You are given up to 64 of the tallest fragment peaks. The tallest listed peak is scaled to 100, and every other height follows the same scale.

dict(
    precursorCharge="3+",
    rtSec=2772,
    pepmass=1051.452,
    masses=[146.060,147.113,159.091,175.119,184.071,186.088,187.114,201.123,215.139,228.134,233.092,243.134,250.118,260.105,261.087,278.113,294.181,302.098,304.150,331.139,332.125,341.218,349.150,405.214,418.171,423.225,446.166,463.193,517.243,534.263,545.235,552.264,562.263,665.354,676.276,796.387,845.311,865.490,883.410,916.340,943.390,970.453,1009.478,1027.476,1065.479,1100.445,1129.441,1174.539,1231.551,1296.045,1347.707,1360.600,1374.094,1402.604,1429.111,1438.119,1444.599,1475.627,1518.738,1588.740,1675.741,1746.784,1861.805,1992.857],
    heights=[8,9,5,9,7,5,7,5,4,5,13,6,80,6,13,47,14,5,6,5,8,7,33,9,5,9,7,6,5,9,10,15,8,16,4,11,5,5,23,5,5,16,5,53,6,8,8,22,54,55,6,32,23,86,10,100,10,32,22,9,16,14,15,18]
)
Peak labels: 147.113 [y(1) +K] | 294.181 [y(2) +F] | 423.225 [y(3) +E] | 552.264 [y(4) +E] | 665.354 [y(5) +L] | 796.387 [y(6) +M] | 883.410 [y(7) +S] | 970.453 [y(8) +S] | 1027.476 [y(9) +G] | 1174.539 [y(10) +F] | 1231.551 [y(11) +G] | 1360.600 [y(12) +E] | 1475.627 [y(13) +D] | 1588.740 [y(14) +L] | 1675.741 [y(15) +S] | 1746.784 [y(16) +A] | 1861.805 [y(17) +D] | 1992.857 [y(18) +M] | 1065.479 [y(19)(2+) +H] | 1296.045 [y(23)(2+)] | 1374.094 [y(25)(2+) +GV] | 1402.604 [y(26)(2+) +G] | 1438.119 [y(27)(2+) +A] | 278.113 [b(2) +NY] | 349.150 [b(3) +A] | 463.193 [b(5) +GG] | 562.263 [b(6) +V] | 405.214 [y(3)-H2O] | 534.263 [y(4)-H2O] | 1009.478 [y(9)-H2O] | 1429.111 [y(27)-H2O(2+)] | 260.105 [b(2)-H2O] | 261.087 [b(2)-NH3] | 331.139 [b(3)-H2O] | 332.125 [b(3)-NH3] | 446.166 [b(5)-NH3] | 545.235 [b(6)-NH3] | 676.276 [b(7)-NH3] | 250.118 [a(2)] | 186.088 [internal AGG] | 201.123 [internal SL] | 215.139 [internal LE-CO] | 243.134 [internal LE] | 302.098 [internal DEG] | 159.091 [imm. W]
Proposed peptides:
1. NYAGGVMGSWHMDASLDEGFGSSMLEEFK 99%
Formula: C137H198N34O46S3
Bond coverage: 24 of 28
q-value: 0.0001
Neutral mass: 3151.334 Da
Order taken from the database: N1-Y2, M7-W10

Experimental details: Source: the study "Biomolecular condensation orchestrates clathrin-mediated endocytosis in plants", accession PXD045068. Sampled organism(s): Arabidopsis thaliana. Proteins were subjected to digestion with trypsin. Instrument = Q Exactive.